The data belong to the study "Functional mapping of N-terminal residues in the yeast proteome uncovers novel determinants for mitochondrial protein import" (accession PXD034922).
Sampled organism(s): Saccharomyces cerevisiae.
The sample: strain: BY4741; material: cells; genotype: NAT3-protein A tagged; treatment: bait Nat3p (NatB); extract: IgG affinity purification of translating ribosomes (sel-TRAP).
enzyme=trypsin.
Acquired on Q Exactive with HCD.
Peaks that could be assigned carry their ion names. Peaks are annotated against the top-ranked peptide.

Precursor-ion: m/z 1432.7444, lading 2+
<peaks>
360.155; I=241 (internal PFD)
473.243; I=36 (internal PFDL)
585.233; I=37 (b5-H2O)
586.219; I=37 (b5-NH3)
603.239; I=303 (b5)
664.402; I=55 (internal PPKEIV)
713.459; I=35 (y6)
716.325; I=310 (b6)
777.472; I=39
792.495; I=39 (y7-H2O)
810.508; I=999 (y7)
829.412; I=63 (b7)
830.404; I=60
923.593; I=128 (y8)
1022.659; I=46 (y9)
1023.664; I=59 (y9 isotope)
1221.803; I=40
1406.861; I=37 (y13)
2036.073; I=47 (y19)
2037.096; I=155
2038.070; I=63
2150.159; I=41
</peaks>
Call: (+42.01)-SNPFDLLGNDVEDADVVVLPPKEIVK
Confidence: probable, 90%
Calculated monoisotopic mass: 2863.4855 Da; Precursor mass error: -3.9 ppm; Cleavages seen: 8 of 25; Species: Saccharomyces cerevisiae; Order not fixed by the main ion series: S1-D5, G8-D13, A14-V17, P21-K26